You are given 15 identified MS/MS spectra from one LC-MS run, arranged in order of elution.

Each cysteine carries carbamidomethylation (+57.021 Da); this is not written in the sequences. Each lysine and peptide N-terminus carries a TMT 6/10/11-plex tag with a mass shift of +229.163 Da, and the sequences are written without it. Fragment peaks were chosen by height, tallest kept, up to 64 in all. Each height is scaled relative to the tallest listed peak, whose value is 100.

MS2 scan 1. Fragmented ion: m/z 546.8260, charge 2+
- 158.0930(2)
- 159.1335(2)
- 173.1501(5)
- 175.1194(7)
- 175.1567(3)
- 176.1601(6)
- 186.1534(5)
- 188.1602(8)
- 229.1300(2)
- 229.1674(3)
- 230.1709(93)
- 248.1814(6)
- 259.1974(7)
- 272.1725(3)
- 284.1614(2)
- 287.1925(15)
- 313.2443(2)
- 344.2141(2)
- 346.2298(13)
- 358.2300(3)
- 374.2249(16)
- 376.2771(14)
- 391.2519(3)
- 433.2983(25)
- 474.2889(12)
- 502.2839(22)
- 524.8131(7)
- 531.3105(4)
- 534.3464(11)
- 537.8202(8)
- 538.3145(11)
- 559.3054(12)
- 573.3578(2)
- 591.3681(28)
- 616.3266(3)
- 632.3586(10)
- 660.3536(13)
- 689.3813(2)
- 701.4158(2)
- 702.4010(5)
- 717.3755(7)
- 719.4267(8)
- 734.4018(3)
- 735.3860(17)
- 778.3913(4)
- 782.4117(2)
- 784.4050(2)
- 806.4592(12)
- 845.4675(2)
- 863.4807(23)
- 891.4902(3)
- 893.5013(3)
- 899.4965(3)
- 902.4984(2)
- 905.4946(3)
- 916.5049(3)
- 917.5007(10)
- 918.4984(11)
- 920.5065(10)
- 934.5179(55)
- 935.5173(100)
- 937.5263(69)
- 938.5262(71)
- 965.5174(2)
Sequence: GSQGTGK
Reliability: 0.99
Competing matches: n/a
Marked peaks:
230.1709  cleaved tag
259.1974  a1
287.1925  b1
346.2298  a2
374.2249  b2
376.2771  y1
433.2983  y2
474.2889  a3
502.2839  b3
531.3105  a4
534.3464  y3
537.8202  precursor-H2O²⁺
538.3145  precursor-NH3²⁺
559.3054  b4
573.3578  y4-H2O
591.3681  y4
632.3586  a5
660.3536  b5
689.3813  a6
701.4158  y5-H2O
702.4010  y5-NH3
717.3755  b6
719.4267  y5
806.4592  y6

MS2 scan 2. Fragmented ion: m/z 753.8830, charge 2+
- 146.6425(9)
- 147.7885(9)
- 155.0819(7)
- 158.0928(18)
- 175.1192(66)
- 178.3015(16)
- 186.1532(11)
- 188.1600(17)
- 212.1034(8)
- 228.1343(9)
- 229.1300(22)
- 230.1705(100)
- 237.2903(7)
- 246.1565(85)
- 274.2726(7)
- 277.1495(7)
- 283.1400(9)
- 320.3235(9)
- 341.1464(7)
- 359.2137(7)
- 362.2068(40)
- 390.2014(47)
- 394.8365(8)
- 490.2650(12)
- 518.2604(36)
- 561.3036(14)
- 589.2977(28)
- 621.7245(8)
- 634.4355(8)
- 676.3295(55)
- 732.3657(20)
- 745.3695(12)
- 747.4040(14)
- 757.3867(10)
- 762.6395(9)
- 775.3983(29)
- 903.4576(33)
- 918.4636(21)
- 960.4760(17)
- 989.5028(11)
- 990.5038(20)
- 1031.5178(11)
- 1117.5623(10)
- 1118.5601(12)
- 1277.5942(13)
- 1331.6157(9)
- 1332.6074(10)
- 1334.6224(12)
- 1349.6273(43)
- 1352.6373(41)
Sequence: CQASVQGATEAR
Reliability: 0.99
Competing matches: n/a
Marked peaks:
158.0928  y1-NH3
175.1192  y1
228.1343  int(VQ)
229.1300  y2-NH3
230.1705  cleaved tag
246.1565  y2
362.2068  a1
390.2014  b1
490.2650  a2
518.2604  b2
561.3036  a3
589.2977  b3
676.3295  b4
732.3657  y7
745.3695  precursor-NH3²⁺
747.4040  a5
757.3867  b5-H2O
775.3983  b5
903.4576  b6
918.4636  y9
960.4760  b7
989.5028  y10
1031.5178  b8
1117.5623  y11
1118.5601  y11+i

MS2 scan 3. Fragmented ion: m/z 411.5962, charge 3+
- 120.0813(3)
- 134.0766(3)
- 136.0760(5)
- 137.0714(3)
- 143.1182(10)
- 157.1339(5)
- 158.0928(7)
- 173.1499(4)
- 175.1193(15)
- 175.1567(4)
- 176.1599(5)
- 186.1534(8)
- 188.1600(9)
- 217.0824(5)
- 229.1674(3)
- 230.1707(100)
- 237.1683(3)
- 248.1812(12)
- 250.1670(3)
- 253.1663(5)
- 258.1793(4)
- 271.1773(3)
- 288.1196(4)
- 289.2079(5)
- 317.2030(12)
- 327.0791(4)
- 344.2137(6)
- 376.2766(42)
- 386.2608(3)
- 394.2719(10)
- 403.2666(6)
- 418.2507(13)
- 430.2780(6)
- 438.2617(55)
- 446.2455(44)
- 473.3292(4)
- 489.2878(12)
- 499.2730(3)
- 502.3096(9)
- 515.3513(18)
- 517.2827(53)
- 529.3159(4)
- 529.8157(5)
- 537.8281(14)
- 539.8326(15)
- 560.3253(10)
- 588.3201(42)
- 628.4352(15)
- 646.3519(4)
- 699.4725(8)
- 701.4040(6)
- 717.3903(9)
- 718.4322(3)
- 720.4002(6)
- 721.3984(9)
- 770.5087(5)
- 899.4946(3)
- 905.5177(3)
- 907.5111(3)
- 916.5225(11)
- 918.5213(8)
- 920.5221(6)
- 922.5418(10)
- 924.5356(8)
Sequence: SEAALRK
Reliability: 0.99
Competing matches: n/a
Marked peaks:
230.1707  cleaved tag
258.1793  y2-NH3²⁺
289.2079  a1
317.2030  b1
376.2766  y1
394.2719  y5²⁺
418.2507  a2
446.2455  b2
489.2878  a3
499.2730  b3-H2O
515.3513  y2-NH3
517.2827  b3
560.3253  a4
588.3201  b4
628.4352  y3-NH3
699.4725  y4-NH3
701.4040  b5
770.5087  y5-NH3

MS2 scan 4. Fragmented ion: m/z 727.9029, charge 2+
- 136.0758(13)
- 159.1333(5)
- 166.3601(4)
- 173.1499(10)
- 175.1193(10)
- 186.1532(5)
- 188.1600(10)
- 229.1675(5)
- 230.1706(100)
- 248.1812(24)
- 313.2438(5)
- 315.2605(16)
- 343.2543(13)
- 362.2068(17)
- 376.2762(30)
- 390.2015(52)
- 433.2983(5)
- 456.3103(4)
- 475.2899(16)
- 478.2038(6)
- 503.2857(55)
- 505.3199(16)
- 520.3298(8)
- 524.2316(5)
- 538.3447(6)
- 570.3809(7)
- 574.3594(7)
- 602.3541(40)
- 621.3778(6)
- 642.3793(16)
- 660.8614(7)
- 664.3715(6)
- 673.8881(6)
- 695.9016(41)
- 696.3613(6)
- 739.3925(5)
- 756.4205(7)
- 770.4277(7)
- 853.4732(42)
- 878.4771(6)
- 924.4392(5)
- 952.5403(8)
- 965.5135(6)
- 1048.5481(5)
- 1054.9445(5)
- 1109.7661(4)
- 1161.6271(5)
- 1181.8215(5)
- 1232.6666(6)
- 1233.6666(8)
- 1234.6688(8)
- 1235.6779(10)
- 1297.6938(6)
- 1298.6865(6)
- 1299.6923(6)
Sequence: LM(ox)SGAETSGK
Reliability: 0.90
Competing matches: n/a
Marked peaks:
230.1706  cleaved tag
315.2605  a1
343.2543  b1
376.2762  y1
433.2983  y2
520.3298  y3
621.3778  y4
695.9016  precursor-CH4SO²⁺
770.4277  b6-CH4SO
878.4771  y7
965.5135  y8
1048.5481  y9-CH4SO
Probably co-isolated: CIVPNHEK/2 at m/z 727.92, with b2 503.2857, y2 505.3199, b3 602.3541, y3 642.3793, y4 756.4205, y5 853.4732, y6 952.5403

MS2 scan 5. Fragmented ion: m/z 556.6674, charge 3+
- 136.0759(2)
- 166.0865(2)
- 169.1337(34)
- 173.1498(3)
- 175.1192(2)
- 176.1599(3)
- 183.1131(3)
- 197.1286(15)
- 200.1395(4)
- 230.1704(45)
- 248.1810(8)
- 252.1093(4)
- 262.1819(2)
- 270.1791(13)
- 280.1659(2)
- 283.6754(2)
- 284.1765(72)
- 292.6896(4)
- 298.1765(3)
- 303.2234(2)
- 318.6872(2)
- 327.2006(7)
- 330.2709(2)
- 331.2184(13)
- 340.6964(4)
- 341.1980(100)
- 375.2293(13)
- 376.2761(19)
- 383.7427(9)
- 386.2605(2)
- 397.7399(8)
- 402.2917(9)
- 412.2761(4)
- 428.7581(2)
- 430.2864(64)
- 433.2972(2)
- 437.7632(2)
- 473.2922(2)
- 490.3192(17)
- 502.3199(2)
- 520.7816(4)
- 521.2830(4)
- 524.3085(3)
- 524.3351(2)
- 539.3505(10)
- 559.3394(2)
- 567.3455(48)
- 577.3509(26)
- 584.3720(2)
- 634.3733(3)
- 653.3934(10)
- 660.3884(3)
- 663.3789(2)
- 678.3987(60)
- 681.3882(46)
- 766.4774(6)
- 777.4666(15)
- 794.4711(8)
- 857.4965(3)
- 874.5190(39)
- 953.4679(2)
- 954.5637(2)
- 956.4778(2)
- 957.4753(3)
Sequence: TVHNIPVTSNK
Reliability: 0.99
Competing matches: n/a
Marked peaks:
169.1337  int(PV-CO)
197.1286  int(PV)
230.1704  cleaved tag
252.1093  int(HN)
280.1659  int(PVT-H2O)
284.1765  b3²⁺
298.1765  int(PVT)
303.2234  a1
331.2184  b1
341.1980  b4²⁺
376.2761  y1
397.7399  b5²⁺
402.2917  a2
412.2761  b2-H2O
428.7581  y6-H2O²⁺
430.2864  b2
437.7632  y6²⁺
473.2922  y2-NH3
490.3192  y2
539.3505  a3
559.3394  y3-H2O
567.3455  b3
577.3509  y3
653.3934  a4
660.3884  y4-H2O
663.3789  b4-H2O
678.3987  y4
681.3882  b4
766.4774  a5
777.4666  y5
794.4711  b5
857.4965  y6-NH3
874.5190  y6

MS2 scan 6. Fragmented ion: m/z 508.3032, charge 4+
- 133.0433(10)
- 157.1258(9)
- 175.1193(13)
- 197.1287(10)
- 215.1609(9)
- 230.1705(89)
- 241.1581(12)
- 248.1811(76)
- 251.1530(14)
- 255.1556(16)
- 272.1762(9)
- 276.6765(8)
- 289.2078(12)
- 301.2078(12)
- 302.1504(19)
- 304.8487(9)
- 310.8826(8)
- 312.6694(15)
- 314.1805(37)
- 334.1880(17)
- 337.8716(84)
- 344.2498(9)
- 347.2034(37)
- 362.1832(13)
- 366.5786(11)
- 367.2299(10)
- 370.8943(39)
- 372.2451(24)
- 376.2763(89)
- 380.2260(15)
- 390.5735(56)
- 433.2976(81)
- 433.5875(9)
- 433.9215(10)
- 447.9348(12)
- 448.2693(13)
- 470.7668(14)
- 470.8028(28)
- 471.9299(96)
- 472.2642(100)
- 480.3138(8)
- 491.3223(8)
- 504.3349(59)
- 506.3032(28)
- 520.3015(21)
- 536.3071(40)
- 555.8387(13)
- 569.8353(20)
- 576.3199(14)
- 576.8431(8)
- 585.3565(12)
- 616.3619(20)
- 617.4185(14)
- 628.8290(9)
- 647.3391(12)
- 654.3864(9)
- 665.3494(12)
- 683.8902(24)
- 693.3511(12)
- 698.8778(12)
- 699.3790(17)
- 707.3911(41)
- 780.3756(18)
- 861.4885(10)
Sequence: RDVKPDEDLAGK
Reliability: 0.99
Competing matches: n/a
Marked peaks:
230.1705  cleaved tag
251.1530  b2²⁺
376.2763  y1
390.5735  b6³⁺
433.2976  y2
433.5875  b7³⁺
433.9215  b7³⁺+i
470.8028  b4-NH3²⁺
471.9299  b8³⁺
472.2642  b8³⁺+i
504.3349  y3
576.8431  b6-NH3²⁺
585.3565  b6²⁺
617.4185  y4
698.8778  b8-NH3²⁺
699.3790  b8-NH3²⁺+i
707.3911  b8²⁺
861.4885  y6

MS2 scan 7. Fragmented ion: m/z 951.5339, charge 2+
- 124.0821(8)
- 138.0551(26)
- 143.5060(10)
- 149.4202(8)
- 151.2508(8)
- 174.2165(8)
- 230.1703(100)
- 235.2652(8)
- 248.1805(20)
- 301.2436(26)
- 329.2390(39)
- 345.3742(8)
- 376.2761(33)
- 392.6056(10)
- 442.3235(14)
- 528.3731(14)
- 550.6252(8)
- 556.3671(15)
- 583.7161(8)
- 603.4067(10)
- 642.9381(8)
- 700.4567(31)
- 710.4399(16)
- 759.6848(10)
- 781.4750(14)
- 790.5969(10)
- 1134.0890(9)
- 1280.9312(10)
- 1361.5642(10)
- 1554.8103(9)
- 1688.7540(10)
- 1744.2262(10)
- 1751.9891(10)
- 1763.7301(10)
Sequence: VLNM(ox)AAENNPNIK
Reliability: 0.99
Competing matches: n/a
Marked peaks:
230.1703  cleaved tag
301.2436  a1
329.2390  b1
376.2761  y1
442.3235  b2
528.3731  a3
556.3671  b3
603.4067  y3
700.4567  y4
710.4399  b5-CH4SO
781.4750  b6-CH4SO

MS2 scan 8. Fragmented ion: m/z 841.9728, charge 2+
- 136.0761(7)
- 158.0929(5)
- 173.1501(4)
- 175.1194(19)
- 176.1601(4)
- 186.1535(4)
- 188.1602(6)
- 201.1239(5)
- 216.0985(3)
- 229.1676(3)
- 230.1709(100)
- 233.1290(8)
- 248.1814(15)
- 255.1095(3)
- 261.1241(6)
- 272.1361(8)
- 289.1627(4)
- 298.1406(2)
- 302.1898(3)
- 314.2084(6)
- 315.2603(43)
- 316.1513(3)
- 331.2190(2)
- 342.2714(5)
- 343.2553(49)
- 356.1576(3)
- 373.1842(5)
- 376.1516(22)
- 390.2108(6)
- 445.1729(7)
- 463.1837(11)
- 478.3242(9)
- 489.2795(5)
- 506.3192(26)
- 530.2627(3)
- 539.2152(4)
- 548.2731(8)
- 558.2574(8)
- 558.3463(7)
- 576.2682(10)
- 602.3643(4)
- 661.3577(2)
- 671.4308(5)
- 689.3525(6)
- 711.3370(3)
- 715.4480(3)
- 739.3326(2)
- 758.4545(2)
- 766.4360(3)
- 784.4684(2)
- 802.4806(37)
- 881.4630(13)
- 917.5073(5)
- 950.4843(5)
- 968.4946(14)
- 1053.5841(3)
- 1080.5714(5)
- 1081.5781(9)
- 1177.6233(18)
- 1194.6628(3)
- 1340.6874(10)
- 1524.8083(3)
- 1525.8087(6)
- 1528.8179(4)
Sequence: IYPYDSLIVTNR
Reliability: 0.99
Competing matches: n/a
Marked peaks:
136.0761  Y immonium
158.0929  y1-NH3
175.1194  y1
201.1239  int(SL)
216.0985  int(TN)
230.1709  cleaved tag
233.1290  int(YP-CO)
261.1241  int(YP)
272.1361  y2-NH3
289.1627  y2
298.1406  int(DSL-H2O)
314.2084  int(SLI)
315.2603  a1
316.1513  int(DSL)
343.2553  b1
373.1842  y3-NH3
376.1516  int(PYD)
390.2108  y3
463.1837  int(PYDS)
478.3242  a2
489.2795  y4
506.3192  b2
539.2152  int(YPYD)
576.2682  int(PYDSL)
602.3643  y5
689.3525  int(PYDSLI)
715.4480  y6
766.4360  b4
784.4684  y7-H2O
802.4806  y7
881.4630  b5
917.5073  y8
950.4843  b6-H2O
968.4946  b6
1053.5841  a7
1080.5714  y9
1081.5781  b7
1177.6233  y10
1194.6628  b8
1340.6874  y11

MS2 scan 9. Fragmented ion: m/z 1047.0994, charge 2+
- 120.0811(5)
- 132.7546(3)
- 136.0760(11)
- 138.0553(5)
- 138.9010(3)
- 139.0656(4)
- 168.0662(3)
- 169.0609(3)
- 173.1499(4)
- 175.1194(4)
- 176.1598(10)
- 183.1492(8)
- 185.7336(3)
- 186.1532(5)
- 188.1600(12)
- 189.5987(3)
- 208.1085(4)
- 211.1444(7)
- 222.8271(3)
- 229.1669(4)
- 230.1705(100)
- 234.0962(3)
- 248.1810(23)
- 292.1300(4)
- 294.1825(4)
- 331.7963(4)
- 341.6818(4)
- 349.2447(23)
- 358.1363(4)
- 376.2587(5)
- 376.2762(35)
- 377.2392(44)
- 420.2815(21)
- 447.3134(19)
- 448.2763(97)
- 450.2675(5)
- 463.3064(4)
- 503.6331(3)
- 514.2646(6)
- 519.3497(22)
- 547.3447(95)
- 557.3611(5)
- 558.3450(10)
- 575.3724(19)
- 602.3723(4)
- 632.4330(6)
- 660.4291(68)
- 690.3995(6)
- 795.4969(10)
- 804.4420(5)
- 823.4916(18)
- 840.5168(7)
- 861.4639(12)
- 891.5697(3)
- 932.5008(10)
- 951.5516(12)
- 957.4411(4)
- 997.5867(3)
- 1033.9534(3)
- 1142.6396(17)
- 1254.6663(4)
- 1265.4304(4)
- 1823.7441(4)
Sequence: FAVLYQPLAGNDQAK
Reliability: 0.99
Competing matches: n/a
Marked peaks:
120.0811  F immonium
136.0760  Y immonium
183.1492  int(PL-CO)
211.1444  int(PL)
230.1705  cleaved tag
292.1300  int(YQ)
349.2447  a1
358.1363  int(NDQ)
376.2762  y1
377.2392  b1
420.2815  a2
447.3134  y2
448.2763  b2
519.3497  a3
547.3447  b3
557.3611  y3-H2O
558.3450  y3-NH3
575.3724  y3
632.4330  a4
660.4291  b4
690.3995  y4
795.4969  a5
804.4420  y5
823.4916  b5
861.4639  y6
932.5008  y7
951.5516  b6
1142.6396  y9

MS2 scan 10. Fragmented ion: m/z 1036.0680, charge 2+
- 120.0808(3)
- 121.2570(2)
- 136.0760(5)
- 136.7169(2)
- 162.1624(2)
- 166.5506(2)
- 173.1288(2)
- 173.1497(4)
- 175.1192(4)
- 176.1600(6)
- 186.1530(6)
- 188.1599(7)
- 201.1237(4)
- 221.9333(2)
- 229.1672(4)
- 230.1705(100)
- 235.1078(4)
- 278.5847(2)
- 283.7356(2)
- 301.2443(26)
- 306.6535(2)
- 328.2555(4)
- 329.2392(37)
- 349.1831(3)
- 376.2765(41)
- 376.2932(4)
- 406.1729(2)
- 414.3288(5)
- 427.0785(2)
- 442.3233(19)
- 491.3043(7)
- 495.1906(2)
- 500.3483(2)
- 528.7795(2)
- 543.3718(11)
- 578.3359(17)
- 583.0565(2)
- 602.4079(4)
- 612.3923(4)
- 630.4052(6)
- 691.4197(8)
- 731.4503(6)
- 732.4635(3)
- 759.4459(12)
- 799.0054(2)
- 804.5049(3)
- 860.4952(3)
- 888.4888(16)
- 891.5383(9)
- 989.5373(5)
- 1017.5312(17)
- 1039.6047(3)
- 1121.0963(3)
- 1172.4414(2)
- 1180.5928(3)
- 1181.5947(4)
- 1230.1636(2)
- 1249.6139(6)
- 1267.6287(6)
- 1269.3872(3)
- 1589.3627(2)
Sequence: VLTSEEEYSLLSDK
Reliability: 0.99
Competing matches: n/a
Marked peaks:
136.0760  Y immonium
173.1288  int(SL-CO)
201.1237  int(SL)
230.1705  cleaved tag
301.2443  a1
329.2392  b1
376.2765  y1
414.3288  a2
442.3233  b2
491.3043  y2
543.3718  b3
578.3359  y3
602.4079  a4
612.3923  b4-H2O
630.4052  b4
691.4197  y4
731.4503  a5
759.4459  b5
804.5049  y5
860.4952  a6
888.4888  b6
891.5383  y6
989.5373  a7
1017.5312  b7
1180.5928  b8
1181.5947  b8+i
1249.6139  b9-H2O
1267.6287  b9

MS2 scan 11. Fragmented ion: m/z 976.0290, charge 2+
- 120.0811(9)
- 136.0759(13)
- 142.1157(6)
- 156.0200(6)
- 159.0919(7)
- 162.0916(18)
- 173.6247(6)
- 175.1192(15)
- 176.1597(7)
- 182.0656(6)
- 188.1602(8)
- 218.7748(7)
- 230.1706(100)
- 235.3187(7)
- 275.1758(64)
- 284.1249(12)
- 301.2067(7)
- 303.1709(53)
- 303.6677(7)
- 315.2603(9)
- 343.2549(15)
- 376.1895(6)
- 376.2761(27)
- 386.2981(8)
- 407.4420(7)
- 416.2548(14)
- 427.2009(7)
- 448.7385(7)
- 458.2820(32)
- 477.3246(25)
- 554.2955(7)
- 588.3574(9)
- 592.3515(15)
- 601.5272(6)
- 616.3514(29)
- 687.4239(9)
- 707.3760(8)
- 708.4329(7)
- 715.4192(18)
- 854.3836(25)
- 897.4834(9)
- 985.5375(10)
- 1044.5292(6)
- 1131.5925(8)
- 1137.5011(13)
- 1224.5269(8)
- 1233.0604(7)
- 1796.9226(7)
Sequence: LDGTVWTEIDDTK
Reliability: 0.99
Competing matches: n/a
Marked peaks:
159.0919  W immonium
230.1706  cleaved tag
315.2603  a1
343.2549  b1
376.2761  y1
458.2820  b2
477.3246  y2
588.3574  a4
592.3515  y3
616.3514  b4
687.4239  a5
707.3760  y4
715.4192  b5
1131.5925  b8

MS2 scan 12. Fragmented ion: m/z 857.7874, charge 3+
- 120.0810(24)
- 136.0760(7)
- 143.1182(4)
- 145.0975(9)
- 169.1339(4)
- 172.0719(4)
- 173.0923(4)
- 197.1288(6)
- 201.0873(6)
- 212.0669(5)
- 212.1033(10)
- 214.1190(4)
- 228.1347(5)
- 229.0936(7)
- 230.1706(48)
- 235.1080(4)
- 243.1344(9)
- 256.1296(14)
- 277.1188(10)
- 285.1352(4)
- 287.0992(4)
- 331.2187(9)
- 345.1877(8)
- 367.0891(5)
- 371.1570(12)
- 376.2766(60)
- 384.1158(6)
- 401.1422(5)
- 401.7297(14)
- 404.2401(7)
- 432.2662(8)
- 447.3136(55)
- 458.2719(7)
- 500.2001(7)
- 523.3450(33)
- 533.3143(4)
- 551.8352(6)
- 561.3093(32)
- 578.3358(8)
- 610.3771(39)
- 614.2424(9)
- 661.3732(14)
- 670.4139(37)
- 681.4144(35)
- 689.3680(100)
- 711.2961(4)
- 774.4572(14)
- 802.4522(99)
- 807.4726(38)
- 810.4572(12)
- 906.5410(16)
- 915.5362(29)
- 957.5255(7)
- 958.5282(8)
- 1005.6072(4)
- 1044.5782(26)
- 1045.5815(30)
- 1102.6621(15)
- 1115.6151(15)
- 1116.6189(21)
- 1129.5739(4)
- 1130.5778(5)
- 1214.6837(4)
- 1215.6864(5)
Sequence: TTEQLIEAVNNGDFEAYAK
Reliability: 0.99
Competing matches: n/a
Marked peaks:
120.0810  F immonium
136.0760  Y immonium
172.0719  int(NG)
173.0923  int(EA-CO)
201.0873  int(EA)
214.1190  int(VN)
229.0936  int(NN)
230.1706  cleaved tag
235.1080  int(AY)
243.1344  int(IE)
277.1188  int(FE)
287.0992  int(NGD)
331.2187  b1
376.2766  y1
401.1422  int(NNGD)
432.2662  b2
447.3136  y2
533.3143  a3
561.3093  b3
610.3771  y3
661.3732  a4
681.4144  y4
689.3680  b4
774.4572  a5
802.4522  b5
810.4572  y5
915.5362  b6
957.5255  y6
958.5282  y6+i
1044.5782  b7
1045.5815  b7+i
1115.6151  b8
1129.5739  y8
1130.5778  y8+i
1214.6837  b9
1215.6864  b9+i

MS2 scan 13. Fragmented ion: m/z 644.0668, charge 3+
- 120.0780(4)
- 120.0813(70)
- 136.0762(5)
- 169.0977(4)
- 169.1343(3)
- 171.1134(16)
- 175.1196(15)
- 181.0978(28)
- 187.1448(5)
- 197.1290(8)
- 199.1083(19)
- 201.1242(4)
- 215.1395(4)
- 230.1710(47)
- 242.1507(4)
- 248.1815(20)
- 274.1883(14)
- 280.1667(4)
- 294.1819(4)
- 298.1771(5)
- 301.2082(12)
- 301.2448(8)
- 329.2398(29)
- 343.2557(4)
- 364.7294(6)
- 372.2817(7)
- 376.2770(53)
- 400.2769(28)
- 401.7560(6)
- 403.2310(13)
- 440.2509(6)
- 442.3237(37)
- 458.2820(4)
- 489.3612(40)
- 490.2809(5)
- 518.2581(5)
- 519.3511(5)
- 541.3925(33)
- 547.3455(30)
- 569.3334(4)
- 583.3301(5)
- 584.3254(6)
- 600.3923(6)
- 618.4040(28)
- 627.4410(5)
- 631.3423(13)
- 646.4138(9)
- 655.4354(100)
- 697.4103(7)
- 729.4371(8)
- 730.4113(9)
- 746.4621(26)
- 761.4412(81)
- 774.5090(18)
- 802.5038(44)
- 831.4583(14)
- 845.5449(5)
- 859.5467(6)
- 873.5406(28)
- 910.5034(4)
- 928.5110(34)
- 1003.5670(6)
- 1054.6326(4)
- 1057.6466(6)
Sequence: VIVNFAPTIQEIK
Reliability: 0.99
Competing matches: n/a
Marked peaks:
120.0813  F immonium
169.0977  int(AP)
171.1134  int(PT-CO)
181.0978  int(PT-H2O)
187.1448  int(TI-CO)
197.1290  int(TI-H2O)
199.1083  int(PT)
215.1395  int(TI)
230.1710  cleaved tag
242.1507  int(IQ)
301.2448  a1
329.2398  b1
364.7294  y4-H2O²⁺
376.2770  y1
440.2509  int(PTIQ)
442.3237  b2
489.3612  y2
541.3925  b3
600.3923  y3-H2O
618.4040  y3
627.4410  a4
655.4354  b4
729.4371  y4-NH3
746.4621  y4
774.5090  a5
802.5038  b5
845.5449  a6
859.5467  y5
873.5406  b6
1057.6466  y7
Probably co-isolated: AVFVDLEPTVIDEVR/3 at m/z 644.36, with y1 175.1196, y2 274.1883, b2 400.2769, y3 403.2310, y4 518.2581, b3 547.3455, y5 631.3423, b4 646.4138, y6 730.4113, b5 761.4412, y7 831.4583, y8 928.5110, b7 1003.5670

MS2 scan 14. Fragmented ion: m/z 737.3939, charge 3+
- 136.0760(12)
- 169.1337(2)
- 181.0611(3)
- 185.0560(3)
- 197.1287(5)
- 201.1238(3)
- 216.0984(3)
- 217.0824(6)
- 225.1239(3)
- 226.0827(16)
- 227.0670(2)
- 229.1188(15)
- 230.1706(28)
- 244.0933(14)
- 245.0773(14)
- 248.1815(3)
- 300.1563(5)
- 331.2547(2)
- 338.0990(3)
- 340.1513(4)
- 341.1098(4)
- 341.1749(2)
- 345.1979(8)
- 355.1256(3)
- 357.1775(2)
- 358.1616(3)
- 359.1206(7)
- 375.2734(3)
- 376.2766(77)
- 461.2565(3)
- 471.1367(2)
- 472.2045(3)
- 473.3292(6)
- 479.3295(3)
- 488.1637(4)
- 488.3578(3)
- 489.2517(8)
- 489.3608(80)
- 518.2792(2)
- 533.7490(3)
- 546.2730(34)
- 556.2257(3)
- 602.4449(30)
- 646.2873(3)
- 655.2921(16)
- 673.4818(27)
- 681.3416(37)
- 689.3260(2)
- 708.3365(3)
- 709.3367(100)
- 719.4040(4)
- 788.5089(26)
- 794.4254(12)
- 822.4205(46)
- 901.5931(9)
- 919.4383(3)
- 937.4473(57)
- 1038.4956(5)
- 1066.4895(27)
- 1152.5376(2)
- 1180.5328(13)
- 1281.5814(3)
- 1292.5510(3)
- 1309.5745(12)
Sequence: DGSGYIDENELDALLK
Reliability: 0.99
Competing matches: n/a
Marked peaks:
136.0760  Y immonium
201.1238  int(ID-CO)
216.0984  int(EN-CO)
217.0824  int(DE-CO)
226.0827  int(EN-H2O)
227.0670  int(DE-H2O)
229.1188  int(ID)
230.1706  cleaved tag
244.0933  int(EN)
245.0773  int(DE)
300.1563  int(LDA)
340.1513  int(IDE-H2O)
341.1098  int(DEN-H2O)
345.1979  b1
357.1775  int(NEL)
358.1616  int(IDE)
359.1206  int(DEN)
376.2766  y1
461.2565  a3
472.2045  int(IDEN)
488.1637  int(DENE)
489.2517  b3
489.3608  y2
518.2792  a4
546.2730  b4
602.4449  y3
673.4818  y4
681.3416  a5
709.3367  b5
788.5089  y5
794.4254  a6
822.4205  b6
901.5931  y6
919.4383  b7-H2O
937.4473  b7
1038.4956  a8
1066.4895  b8
1152.5376  a9
1180.5328  b9
1281.5814  a10
1292.5510  b10-NH3
1309.5745  b10

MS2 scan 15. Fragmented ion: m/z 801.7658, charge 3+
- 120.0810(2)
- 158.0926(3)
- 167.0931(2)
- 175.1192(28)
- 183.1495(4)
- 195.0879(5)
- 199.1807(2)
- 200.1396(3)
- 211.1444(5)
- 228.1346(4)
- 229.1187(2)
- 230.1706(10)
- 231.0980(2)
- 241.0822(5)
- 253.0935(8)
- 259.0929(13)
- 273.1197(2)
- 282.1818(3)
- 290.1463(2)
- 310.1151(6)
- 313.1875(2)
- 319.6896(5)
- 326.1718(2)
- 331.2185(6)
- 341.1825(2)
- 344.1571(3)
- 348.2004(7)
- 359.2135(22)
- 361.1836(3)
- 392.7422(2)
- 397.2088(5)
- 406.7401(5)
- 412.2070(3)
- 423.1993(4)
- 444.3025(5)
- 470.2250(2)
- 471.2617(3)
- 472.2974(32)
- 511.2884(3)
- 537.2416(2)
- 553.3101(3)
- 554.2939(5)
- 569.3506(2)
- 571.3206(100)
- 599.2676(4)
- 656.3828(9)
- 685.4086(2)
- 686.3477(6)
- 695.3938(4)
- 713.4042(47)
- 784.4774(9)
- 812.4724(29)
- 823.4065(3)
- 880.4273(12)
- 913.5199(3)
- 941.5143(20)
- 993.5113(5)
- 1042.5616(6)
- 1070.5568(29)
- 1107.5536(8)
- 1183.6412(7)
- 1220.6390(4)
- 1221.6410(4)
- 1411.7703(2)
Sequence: ELPSGVEELLNLGHDPLADR
Reliability: 0.99
Competing matches: n/a
Marked peaks:
158.0926  y1-NH3
167.0931  int(GH-CO)
175.1192  y1
183.1495  int(LP-CO)
195.0879  int(GH)
200.1396  int(LN-CO)
211.1444  int(LP)
228.1346  int(LN)
229.1187  int(VE)
230.1706  cleaved tag
231.0980  int(EE-CO)
241.0822  int(EE-H2O)
253.0935  int(HD)
259.0929  int(EE)
273.1197  y2-NH3
282.1818  int(PLA)
290.1463  y2
310.1151  int(GHD)
326.1718  int(DPL)
331.2185  a1
341.1825  int(PSGV)
344.1571  y3-NH3
359.2135  b1
361.1836  y3
397.2088  int(DPLA)
412.2070  y7²⁺
423.1993  int(LGHD)
444.3025  a2
470.2250  int(PSGVE)
472.2974  b2
553.3101  y5-H2O
554.2939  y5-NH3
569.3506  b3
571.3206  y5
599.2676  int(PSGVEE)
656.3828  b4
685.4086  a5
686.3477  y6
695.3938  b5-H2O
713.4042  b5
784.4774  a6
812.4724  b6
823.4065  y7
880.4273  y8
913.5199  a7
941.5143  b7
993.5113  y9
1042.5616  a8
1070.5568  b8
1107.5536  y10
1183.6412  b9
1220.6390  y11
1221.6410  y11+i

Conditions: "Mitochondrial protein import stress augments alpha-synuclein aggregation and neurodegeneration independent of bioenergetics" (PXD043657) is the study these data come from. This sample is of Mus musculus origin. Sample details: material: spinal cord, Triton X-100 insoluble fraction; extract: 0.5% Triton X-100 insoluble fraction. The sample was digested using trypsin. Acquired on Orbitrap Fusion Lumos.